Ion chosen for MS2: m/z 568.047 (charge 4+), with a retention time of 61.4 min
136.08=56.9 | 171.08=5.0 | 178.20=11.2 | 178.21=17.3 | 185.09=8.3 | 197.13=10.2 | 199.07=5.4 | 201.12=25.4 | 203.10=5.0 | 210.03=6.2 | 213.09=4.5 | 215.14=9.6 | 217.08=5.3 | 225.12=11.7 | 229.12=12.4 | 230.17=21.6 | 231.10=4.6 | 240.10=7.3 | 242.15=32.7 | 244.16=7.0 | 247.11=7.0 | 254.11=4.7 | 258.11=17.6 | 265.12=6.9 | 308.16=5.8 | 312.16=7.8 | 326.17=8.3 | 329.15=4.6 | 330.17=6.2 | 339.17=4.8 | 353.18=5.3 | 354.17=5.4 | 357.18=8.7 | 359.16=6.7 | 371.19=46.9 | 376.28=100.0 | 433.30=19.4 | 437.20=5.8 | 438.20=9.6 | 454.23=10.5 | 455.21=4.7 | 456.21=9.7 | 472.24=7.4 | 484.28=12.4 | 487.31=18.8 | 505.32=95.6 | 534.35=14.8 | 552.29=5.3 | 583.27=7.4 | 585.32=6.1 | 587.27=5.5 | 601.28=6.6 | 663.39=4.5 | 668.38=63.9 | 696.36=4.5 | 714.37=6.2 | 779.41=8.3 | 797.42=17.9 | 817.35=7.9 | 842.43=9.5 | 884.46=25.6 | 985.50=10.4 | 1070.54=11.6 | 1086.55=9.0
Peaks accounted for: {"136.08": "immonium Y", "185.09": "int(TT-H2O)", "197.13": "int(IT-H2O)", "199.07": "int(SE-H2O)", "201.12": "int(LD-CO)", "203.10": "int(TT)", "213.09": "int(TE-H2O)", "215.14": "int(IT)", "217.08": "int(SE)", "225.12": "b(2)-NH3+", "229.12": "int(LD)", "230.17": "cleaved tag", "231.10": "int(TE)", "240.10": "int(QE-H2O)", "242.15": "b(2)+", "244.16": "y(2)-H2O++", "258.11": "int(QE)", "312.16": "int(DIT-H2O)", "330.17": "int(DIT)", "353.18": "b(3)-H2O+", "354.17": "b(3)-NH3+", "357.18": "int(QLD)", "359.16": "int(TEQ)", "371.19": "b(3)+", "376.28": "y(1)+", "472.24": "int(QEIT)", "484.28": "b(4)+", "487.31": "y(2)-H2O+", "505.32": "y(2)+", "585.32": "b(5)+", "668.38": "y(3)+", "696.36": "b(6)-H2O+", "714.37": "b(6)+", "779.41": "y(4)-H2O+", "797.42": "y(4)+", "842.43": "b(7)+", "884.46": "y(5)+", "985.50": "y(6)+", "1070.54": "b(9)+", "1086.55": "y(7)+"}
Best hit: IQEITEQLDITTSEYEK[+229.1629]
Assignment confidence: high, 99%
PTMs: a TMT 6/10/11-plex tag on K17 | Elemental formula: C96[13C]4H162N21[15N]O37 | Calculated mass: 2268.1576 Da | Share of listed intensity explained: 79% | Protein match: 60 kDa heat shock protein, mitochondrial (Hspd1, P63038) | Species: Mus musculus

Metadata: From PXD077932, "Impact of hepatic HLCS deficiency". The biological source of the sample is Mus musculus. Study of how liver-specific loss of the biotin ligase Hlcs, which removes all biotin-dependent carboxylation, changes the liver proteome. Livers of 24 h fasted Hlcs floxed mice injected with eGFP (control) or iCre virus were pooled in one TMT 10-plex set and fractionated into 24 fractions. Recorded for this sample: run type: fraction series; material: liver; genotype: Hlcs floxed; time: 24 h fasted; tmt mix: eGFP-injected control and iCre-injected Hlcs liver knockout; fraction: 21. Enzymatic digestion was performed using trypsin. Tandem mass spectra were obtained on Orbitrap Fusion Lumos by means of HCD fragmentation.